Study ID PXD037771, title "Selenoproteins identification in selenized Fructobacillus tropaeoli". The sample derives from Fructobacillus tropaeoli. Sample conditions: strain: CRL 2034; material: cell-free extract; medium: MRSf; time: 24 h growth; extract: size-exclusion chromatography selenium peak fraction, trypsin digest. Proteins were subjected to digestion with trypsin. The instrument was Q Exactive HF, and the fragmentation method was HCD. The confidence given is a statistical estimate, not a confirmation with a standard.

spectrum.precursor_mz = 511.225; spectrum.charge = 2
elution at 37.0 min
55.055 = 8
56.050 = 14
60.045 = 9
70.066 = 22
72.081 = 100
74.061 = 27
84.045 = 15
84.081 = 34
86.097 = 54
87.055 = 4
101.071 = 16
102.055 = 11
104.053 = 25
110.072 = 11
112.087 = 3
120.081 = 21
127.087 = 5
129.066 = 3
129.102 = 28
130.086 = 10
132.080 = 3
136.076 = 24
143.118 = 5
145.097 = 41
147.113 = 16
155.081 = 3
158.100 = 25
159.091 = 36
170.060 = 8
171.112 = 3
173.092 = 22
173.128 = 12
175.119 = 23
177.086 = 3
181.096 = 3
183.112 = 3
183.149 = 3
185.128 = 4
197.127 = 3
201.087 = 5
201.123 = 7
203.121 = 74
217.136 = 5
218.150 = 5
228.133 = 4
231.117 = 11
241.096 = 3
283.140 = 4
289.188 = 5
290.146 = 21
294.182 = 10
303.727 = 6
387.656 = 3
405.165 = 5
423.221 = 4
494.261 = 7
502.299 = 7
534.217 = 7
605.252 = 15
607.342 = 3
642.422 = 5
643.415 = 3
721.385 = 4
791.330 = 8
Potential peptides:
  MVWAEDDR [0.99]
PTMs: none
Molecular formula: C43H64N12O15S
Calculated monoisotopic mass: 1020.4335 Da
Matched intensity: 40%
Bonds covered: 5 of 7
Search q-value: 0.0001
Protein: Dihydrofolate reductase (folA, A0A3F3GZL6)
Precursor neutral mass: 1020.435 Da
Annotation: 72.081 (Imm-V) | 203.121 (a2) | 159.091 (Imm-W) | 104.053 (Imm-M) | 175.119 (y1) | 290.146 (y2) | 605.252 (y5) | 84.045 (Imm-E-H2O) | 231.117 (b2) | 102.055 (Imm-E) | 791.330 (y6) | 534.217 (y4) | 387.656 (y6-NH3++) | 112.087 (Imm-R-NH3)
Probably co-isolated: TAENLAEFK, 2+, precursor 511.76. Ions: 147.113 (y1) | 173.092 (b2) | 294.182 (y2) | 423.221 (y3) | 494.261 (y4) | 607.342 (y5) | 721.385 (y6)